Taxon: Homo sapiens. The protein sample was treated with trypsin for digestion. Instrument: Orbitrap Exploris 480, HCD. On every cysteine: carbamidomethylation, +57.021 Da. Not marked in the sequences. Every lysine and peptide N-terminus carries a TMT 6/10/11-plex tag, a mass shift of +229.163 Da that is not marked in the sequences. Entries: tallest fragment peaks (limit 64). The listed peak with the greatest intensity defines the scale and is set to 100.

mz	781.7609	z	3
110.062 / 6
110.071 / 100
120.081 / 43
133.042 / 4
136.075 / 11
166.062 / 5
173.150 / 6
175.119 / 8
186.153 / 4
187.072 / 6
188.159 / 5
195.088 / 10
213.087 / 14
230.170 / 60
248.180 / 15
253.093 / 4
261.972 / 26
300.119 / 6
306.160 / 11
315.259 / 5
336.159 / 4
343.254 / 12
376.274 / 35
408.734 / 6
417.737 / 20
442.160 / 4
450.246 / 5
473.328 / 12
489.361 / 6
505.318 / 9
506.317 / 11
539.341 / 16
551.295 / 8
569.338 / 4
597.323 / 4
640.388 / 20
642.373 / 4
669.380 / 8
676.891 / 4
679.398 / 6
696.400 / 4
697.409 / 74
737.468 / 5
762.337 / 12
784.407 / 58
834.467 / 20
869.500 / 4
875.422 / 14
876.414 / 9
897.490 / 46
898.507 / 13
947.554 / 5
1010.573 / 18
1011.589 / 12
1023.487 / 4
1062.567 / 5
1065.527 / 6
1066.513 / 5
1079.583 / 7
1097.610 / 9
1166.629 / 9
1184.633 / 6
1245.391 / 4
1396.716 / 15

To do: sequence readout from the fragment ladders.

Precursor: m/z 781.7609; charge: 3+; neutral mass: 2342.261 Da.

The y ladder begins at 19.018 (water plus a proton) and is read from the C-terminus:
y1 376.274: +357.256 = K(+229.16)
y2 539.341: +163.067 = Y
y3 640.388: +101.047 = T
y4 697.409: +57.021 = G
y5 834.467: +137.058 = H
y6 947.554: +113.087 = L/I
y7 1062.567: +115.013 = D
From the last y ion to the whole peptide (MH+): 1280.70 = unidentified residues

Start at 1.007 (a proton) and follow the b series from the N-terminus:
b1 343.254: +342.247 = L/I with the terminal +229.16
b2 506.317: +163.063 = Y
b3 669.380: +163.063 = Y
b4 784.407: +115.027 = D
b5 897.490: +113.083 = L/I
b6 1010.573: +113.083 = L/I
b7 1097.610: +87.037 = S
b8 1184.633: +87.023 = S
b10 1396.716: +212.083 = a gap that could be D + P

Between the cleavages of b 1184.633 and y 1062.567, by the precursor mass: 97.08 = P

The peptide LYYDLISSPDIHGTYK is the match, with a theoretical mass of 2342.256 Da. The mass differences alone cannot distinguish L from I.

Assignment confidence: very high
Peak identities:
* 110.07 = imm. H
* 136.08 = imm. Y
* 195.09 = int. HG
* 213.09 = int. PD
* 230.17 = whole tag
* 300.12 = int. SPD
* 315.26 = a_1
* 343.25 = b_1
* 376.27 = y_1
* 408.73 = y_5-H2O 2+
* 417.74 = y_5 2+
* 442.16 = int. YYD
* 506.32 = b_2
* 539.34 = y_2
* 640.39 = y_3
* 669.38 = b_3
* 679.40 = y_4-H2O
* 697.41 = y_4
* 784.41 = b_4
* 834.47 = y_5
* 869.50 = a_5
* 897.49 = b_5
* 947.55 = y_6
* 1010.57 = b_6
* 1062.57 = y_7
* 1079.58 = b_7-H2O
* 1097.61 = b_7
* 1166.63 = b_8-H2O
* 1184.63 = b_8
* 1396.72 = b_10